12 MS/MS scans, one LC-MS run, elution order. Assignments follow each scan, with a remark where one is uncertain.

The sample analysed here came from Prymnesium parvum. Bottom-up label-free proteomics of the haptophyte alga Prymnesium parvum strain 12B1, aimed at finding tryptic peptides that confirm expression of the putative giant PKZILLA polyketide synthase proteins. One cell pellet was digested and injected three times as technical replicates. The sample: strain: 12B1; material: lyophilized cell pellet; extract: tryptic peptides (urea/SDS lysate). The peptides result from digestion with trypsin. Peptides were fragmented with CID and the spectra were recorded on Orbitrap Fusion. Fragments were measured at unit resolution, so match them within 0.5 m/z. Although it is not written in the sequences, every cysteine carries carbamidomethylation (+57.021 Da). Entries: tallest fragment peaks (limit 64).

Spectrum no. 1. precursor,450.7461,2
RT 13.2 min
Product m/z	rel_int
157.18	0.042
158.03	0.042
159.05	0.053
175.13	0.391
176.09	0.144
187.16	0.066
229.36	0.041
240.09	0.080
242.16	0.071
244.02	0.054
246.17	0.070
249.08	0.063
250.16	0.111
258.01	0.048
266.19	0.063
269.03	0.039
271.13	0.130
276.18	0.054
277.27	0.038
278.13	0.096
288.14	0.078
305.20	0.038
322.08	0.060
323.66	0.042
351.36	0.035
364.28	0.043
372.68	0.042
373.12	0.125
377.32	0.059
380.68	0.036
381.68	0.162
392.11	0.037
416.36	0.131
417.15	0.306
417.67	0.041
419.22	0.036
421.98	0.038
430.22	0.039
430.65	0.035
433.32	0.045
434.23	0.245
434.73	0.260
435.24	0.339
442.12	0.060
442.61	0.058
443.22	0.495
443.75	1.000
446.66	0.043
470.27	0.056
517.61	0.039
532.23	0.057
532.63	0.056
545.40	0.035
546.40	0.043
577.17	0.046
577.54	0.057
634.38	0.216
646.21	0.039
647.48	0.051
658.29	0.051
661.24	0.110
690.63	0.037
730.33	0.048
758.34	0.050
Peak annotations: none made
Best hit: no confident match

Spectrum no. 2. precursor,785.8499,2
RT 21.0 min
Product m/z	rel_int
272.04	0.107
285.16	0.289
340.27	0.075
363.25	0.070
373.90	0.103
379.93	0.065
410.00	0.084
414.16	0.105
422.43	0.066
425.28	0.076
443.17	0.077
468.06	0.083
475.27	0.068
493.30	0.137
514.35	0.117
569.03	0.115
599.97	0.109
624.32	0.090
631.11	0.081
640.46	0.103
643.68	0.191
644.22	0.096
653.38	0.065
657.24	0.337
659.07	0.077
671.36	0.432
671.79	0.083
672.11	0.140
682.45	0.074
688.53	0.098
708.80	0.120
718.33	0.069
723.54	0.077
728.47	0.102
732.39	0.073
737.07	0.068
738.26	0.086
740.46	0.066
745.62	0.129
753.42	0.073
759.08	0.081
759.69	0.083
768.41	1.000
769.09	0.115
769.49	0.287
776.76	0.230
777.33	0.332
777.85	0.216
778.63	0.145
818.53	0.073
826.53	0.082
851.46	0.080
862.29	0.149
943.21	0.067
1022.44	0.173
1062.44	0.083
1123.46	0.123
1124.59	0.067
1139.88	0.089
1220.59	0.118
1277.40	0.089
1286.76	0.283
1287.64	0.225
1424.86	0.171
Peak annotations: 718.33 = y6, 862.29 = y8, 1022.44 = y9, 1123.46 = y10, 1286.76 = y11, 643.68 = y11++, 285.16 = b3, 443.17 = y4-H2O, 1220.59 = b11-H2O, 1277.40 = b12-H2O, 768.41 = a7, 777.33 = parent-H2O++, 1124.59 = y10 iso1, 1287.64 = y11 iso1
Best hit: NAVYTCSGPCKGEK [90%]
Modified residues: only the fixed ones
Chemical formula: C64H103N19O23S2
Intensity explained: 36%
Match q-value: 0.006
Taxon: Prymnesium parvum

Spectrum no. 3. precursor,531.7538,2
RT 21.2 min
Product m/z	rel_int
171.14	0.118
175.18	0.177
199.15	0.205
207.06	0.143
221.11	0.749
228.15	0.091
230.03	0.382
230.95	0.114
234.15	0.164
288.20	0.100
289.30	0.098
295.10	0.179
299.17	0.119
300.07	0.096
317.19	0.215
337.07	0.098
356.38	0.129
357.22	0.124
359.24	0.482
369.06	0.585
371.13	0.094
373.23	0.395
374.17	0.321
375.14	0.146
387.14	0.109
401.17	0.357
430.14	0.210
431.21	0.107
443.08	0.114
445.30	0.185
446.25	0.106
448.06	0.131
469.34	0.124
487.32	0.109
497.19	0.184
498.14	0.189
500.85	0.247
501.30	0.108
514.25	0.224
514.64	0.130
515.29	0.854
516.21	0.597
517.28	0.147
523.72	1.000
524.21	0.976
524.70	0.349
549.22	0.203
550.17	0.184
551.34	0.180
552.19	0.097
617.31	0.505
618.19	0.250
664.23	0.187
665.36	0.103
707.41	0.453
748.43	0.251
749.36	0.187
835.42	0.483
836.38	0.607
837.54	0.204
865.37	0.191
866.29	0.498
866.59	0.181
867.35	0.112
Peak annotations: none made
Best hit: unknown

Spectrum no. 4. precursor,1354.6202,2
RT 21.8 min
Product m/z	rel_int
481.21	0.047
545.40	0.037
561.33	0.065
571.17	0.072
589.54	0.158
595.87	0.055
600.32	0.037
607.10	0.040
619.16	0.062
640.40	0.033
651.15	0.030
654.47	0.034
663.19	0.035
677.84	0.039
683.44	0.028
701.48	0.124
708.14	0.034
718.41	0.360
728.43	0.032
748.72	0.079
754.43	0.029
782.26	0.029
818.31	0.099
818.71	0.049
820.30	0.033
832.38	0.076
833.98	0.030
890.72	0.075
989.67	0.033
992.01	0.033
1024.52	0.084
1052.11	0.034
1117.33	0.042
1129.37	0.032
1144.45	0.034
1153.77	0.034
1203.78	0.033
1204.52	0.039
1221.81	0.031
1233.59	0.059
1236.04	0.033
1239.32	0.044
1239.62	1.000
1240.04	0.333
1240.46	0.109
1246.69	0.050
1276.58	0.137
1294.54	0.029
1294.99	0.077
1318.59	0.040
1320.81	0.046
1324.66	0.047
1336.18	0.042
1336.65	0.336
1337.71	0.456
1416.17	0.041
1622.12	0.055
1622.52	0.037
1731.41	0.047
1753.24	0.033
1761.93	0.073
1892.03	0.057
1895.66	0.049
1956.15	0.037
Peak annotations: none made
Best hit: unknown

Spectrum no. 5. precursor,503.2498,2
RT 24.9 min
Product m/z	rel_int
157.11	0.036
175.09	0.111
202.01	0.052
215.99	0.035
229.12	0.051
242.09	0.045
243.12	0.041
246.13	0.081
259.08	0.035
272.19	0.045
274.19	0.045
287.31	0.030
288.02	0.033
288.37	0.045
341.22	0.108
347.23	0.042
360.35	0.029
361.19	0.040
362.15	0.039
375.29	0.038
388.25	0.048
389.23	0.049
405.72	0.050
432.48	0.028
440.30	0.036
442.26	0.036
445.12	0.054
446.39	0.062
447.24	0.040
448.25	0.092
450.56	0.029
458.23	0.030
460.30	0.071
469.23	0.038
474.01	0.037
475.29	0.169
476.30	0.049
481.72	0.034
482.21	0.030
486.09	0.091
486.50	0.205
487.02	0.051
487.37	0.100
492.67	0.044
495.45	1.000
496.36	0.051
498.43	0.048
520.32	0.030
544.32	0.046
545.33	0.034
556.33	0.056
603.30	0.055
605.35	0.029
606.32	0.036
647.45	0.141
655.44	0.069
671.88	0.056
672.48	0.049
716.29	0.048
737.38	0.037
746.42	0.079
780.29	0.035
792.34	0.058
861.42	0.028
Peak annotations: none made
Best hit: not identified

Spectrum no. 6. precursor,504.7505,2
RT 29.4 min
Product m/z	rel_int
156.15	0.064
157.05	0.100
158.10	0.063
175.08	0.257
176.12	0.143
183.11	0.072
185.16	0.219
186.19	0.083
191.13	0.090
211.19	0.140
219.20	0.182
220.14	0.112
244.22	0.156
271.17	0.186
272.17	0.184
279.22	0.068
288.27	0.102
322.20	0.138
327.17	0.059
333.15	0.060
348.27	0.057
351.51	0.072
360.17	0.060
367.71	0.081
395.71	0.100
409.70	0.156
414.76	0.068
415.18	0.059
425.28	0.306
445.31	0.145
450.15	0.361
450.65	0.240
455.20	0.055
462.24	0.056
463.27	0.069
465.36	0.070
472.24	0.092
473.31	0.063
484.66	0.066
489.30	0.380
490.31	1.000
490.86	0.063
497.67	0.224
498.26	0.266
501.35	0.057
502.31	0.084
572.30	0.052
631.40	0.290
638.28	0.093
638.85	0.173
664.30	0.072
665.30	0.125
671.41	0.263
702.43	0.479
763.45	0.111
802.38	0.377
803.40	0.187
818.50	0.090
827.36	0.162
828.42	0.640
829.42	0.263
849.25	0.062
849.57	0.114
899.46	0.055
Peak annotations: none made
Best hit: unknown

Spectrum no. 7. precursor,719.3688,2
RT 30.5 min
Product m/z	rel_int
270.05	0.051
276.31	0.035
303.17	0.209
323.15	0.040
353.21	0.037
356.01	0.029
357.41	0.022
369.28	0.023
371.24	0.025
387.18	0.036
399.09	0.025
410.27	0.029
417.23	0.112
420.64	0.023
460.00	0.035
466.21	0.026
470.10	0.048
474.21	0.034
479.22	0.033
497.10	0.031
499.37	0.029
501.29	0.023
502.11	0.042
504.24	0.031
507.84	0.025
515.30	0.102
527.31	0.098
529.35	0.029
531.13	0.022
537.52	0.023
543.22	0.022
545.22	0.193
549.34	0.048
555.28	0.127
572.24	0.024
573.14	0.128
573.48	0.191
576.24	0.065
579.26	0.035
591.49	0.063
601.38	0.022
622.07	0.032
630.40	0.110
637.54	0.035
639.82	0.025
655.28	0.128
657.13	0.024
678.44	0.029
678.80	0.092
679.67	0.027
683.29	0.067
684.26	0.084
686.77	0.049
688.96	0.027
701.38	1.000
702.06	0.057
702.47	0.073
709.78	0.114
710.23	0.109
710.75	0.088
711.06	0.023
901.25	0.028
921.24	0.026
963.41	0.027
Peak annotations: none made
Best hit: no peptide assigned

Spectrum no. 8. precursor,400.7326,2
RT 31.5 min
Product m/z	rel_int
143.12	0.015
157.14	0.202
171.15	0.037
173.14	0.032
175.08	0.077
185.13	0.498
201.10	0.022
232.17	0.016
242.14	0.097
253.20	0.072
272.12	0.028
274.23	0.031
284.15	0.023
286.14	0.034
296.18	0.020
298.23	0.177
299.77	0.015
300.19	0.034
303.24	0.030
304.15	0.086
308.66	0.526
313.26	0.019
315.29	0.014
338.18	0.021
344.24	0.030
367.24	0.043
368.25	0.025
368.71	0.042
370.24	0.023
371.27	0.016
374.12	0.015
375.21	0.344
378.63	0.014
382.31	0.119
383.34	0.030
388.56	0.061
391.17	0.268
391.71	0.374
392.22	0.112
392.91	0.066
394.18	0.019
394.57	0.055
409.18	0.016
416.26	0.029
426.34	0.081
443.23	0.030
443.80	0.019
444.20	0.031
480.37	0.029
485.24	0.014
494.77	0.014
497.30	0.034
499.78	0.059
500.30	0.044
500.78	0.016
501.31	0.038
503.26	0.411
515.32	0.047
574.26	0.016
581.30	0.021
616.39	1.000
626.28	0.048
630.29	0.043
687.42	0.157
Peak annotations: 175.08 = y1, 304.15 = y2, 375.21 = y3, 503.26 = y4, 616.39 = y5, 308.66 = y5++, 687.42 = y6, 344.24 = y6++, 185.13 = b2, 298.23 = b3, 426.34 = b4, 497.30 = b5, 626.28 = b6, 286.14 = y2-H2O, 480.37 = b5-NH3, 157.14 = a2 or y1-H2O, 391.71 = parent-H2O++
Best hit: LALQAER [90%]
Modified residues: none
Chemical formula: C34H61N11O11
Intensity explained: 69%
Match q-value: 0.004

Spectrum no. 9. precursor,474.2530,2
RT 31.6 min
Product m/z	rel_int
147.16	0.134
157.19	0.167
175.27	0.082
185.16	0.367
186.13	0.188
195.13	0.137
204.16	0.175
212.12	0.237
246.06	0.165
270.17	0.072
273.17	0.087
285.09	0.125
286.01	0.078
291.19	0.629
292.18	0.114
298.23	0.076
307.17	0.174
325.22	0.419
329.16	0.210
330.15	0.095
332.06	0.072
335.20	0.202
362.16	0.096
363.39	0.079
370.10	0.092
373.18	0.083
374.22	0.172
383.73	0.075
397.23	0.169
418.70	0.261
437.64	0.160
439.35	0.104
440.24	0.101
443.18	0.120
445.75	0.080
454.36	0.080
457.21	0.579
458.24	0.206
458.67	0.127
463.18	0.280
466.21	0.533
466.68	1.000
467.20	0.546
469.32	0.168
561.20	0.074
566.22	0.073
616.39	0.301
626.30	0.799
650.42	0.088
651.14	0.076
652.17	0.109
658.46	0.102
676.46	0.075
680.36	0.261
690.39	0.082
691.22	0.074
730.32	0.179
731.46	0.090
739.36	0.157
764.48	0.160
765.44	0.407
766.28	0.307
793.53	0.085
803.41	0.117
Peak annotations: none made
Best hit: none found

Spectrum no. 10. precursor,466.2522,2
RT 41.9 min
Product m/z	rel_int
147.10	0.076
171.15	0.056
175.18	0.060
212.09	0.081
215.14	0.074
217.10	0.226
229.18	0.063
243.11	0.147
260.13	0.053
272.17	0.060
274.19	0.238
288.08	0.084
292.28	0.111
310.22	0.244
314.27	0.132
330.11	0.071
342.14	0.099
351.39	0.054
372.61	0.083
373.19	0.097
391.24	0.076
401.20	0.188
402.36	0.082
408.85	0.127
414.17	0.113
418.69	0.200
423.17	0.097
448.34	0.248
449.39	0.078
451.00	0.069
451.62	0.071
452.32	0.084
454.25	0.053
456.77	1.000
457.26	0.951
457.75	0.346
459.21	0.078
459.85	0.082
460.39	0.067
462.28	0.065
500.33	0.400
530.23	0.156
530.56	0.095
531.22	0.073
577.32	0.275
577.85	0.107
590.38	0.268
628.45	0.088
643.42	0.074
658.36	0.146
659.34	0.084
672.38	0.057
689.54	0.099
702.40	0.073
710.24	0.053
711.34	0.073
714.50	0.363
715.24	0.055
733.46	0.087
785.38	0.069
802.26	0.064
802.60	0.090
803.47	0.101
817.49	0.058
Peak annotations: 147.10 = y1, 260.13 = y2, 391.24 = y3, 462.28 = y4, 590.38 = y5, 689.54 = y6, 803.47 = y7, 243.11 = b3, 342.14 = b4, 785.38 = b8, 373.19 = y3-H2O, 452.32 = b5-H2O, 215.14 = a3, 456.77 = parent-H2O++
Best hit: AGNVQAMLK [98%]
Modified residues: none
Chemical formula: C39H70N12O12S
Intensity explained: 25%
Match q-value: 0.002
Taxon: Prymnesium parvum

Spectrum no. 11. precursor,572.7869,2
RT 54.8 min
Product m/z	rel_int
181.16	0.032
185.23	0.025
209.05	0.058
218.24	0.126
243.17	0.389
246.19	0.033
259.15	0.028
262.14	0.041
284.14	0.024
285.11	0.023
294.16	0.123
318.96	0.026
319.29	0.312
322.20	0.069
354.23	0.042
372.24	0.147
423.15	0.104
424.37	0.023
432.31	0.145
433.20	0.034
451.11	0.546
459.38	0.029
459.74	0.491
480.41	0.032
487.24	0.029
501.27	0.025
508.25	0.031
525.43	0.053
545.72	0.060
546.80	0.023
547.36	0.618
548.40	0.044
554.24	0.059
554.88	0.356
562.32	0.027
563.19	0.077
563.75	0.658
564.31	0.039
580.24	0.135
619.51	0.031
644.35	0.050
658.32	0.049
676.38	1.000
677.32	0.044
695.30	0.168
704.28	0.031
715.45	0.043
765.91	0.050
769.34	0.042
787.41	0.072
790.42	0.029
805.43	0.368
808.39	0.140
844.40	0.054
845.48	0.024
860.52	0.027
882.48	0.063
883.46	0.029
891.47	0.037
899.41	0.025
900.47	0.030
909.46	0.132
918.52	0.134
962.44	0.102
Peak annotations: 218.24 = y2, 319.29 = y3, 432.31 = y4, 547.36 = y5, 676.38 = y6, 805.43 = y7, 918.52 = y8, 459.74 = y8++, 658.32 = y6-H2O, 787.41 = y7-H2O, 900.47 = y8-H2O, 209.05 = b2-H2O, 322.20 = b3-H2O, 580.24 = b5-H2O, 695.30 = b6-H2O, 808.39 = b7-H2O, 909.46 = b8-H2O, 563.75 = parent-H2O++, 433.20 = y4 iso1, 548.40 = y5 iso1, 677.32 = y6 iso1
Best hit: EPLEEDLTAK [99%]
Modified residues: none
Chemical formula: C49H81N11O20
Intensity explained: 61%
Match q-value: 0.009
Taxon: Prymnesium parvum

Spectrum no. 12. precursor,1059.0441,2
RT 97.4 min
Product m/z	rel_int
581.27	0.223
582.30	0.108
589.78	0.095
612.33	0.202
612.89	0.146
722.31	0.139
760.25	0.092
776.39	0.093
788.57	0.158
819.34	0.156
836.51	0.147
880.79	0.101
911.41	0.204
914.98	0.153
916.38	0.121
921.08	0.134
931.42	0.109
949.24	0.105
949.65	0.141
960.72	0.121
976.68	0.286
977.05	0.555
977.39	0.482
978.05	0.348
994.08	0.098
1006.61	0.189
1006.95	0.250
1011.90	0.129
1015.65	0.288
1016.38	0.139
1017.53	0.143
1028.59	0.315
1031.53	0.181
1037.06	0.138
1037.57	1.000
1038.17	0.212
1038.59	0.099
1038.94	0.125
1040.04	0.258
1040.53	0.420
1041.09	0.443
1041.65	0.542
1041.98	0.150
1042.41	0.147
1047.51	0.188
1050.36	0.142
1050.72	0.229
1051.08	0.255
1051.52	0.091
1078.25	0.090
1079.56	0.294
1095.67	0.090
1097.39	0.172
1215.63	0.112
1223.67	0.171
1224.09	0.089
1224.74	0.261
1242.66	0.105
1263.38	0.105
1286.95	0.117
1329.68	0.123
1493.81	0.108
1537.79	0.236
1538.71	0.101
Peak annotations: none made
Best hit: no peptide assigned